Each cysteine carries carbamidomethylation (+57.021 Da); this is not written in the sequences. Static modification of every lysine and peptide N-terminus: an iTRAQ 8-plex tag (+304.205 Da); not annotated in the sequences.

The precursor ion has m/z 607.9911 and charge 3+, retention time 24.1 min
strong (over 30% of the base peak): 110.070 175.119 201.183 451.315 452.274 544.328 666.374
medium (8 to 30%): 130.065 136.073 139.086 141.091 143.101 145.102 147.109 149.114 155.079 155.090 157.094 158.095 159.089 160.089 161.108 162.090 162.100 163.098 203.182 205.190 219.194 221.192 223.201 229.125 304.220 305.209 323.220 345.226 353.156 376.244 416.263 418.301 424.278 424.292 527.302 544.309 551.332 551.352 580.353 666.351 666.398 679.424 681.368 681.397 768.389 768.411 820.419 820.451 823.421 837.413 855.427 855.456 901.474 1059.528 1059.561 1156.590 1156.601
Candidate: FVDPGFSSHQAVAR, confident
Modified residues: only the fixed ones
Chemical formula: C75[13C]7H124N23[15N]O23
Monoisotopic mass: 1820.9476 Da
Error: +2.1 ppm
Backbone bonds with an ion: 12 of 13
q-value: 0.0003
Protein match: N-acetylated alpha-linked acidic dipeptidase like 1 (NAALADL1, A0ABI8AR90)
Residues: 562-575
Taxon: Felis catus
Observed mass: 1820.951 Da
Assigned peaks: 110.070 is H immonium, 158.095 is y1-NH3+, 175.119 is y1+, 345.226 is y3+, 353.156 is SHQ internal, 416.263 is y4+, 424.292 is a1+, 452.274 is b1+, 527.302 is y5-NH3+, 544.328 is y5+, 551.352 is b2+, 666.374 is b3+, 681.368 is y6+, 768.411 is y7+, 820.451 is b5+, 855.456 is y8+, 1059.528 is y10+, 1156.590 is y11+

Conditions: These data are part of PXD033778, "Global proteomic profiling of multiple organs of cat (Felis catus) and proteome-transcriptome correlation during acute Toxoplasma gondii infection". organism=Felis catus. Conditions of this sample: time: 7 days post-infection. Proteins were digested with trypsin. Source instrument: TripleTOF 5600.